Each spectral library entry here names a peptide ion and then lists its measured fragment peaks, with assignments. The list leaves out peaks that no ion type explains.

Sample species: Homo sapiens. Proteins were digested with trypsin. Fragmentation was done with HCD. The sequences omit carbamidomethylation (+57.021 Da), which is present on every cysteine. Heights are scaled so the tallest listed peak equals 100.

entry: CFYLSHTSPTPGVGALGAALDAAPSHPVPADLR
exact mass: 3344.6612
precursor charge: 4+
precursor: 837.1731
m/e | height | annotation
280.110 | 8 | a2
288.203 | 22 | y2
308.107 | 8 | b2
544.797 | 9 | y10++
571.323 | 7 | y5
615.832 | 6 | y12++
673.342 | 10 | y13++
673.844 | 12 | y13++ M+1
674.802 | 14 | b12++
718.055 | 33 | y23+++
724.341 | 11 | b13++
729.889 | 14 | y14++
730.390 | 16 | y14++ M+1
752.847 | 17 | b14++
753.349 | 28 | b14++ M+1
765.409 | 18 | y15++
788.366 | 26 | b15++
800.924 | 20 | y16++
829.436 | 100 | y17++
832.917 | 7 | precursor-NH3++++
844.908 | 12 | b16++
873.419 | 11 | b17++
885.978 | 22 | y18++
921.500 | 11 | y19++
950.006 | 27 | y20++
950.506 | 38 | y20++ M+1
996.425 | 7 | b8
1076.577 | 8 | y23++
1077.072 | 15 | y23++ M+1
1088.588 | 7 | y10
1194.520 | 26 | b10
$$$$
Probability: 99%

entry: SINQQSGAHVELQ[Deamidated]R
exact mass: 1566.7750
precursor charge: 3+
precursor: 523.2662
m/e | height | annotation
201.123 | 28 | b2
243.109 | 23 | NQ internal
417.246 | 23 | y3
499.255 | 30 | y9++
546.289 | 36 | y4
554.279 | 19 | y10-H2O++
554.775 | 43 | y10-NH3++
563.288 | 21 | y10++
618.311 | 23 | y11-H2O++
618.802 | 49 | y11-NH3++
645.366 | 100 | y5
675.341 | 28 | y12-H2O++
675.824 | 28 | y12-NH3++
684.332 | 69 | y12++
782.413 | 35 | y6
910.475 | 32 | y8
997.510 | 54 | y9
1125.560 | 27 | y10
$$$$
Probability: 99%

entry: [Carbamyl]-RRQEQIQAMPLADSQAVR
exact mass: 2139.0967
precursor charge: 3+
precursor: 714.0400
m/e | height | annotation
175.119 | 45 | y1
307.160 | 11 | b4++
478.762 | 14 | y9++
483.249 | 22 | b7-NH3++
491.763 | 21 | b7++
518.766 | 19 | b8-NH3++
527.279 | 15 | b8++
560.315 | 51 | y5
584.289 | 13 | b9-NH3++
592.803 | 23 | b9++
675.343 | 12 | y6
708.365 | 69 | precursor-NH3+++
724.345 | 17 | b5-NH3
746.379 | 26 | y7
782.393 | 19 | b13-NH3++
790.899 | 27 | b13++
859.457 | 18 | y8
956.513 | 100 | y9
1036.518 | 7 | b8-NH3
1087.547 | 11 | y10
1158.580 | 14 | y11
$$$$
Probability: 99%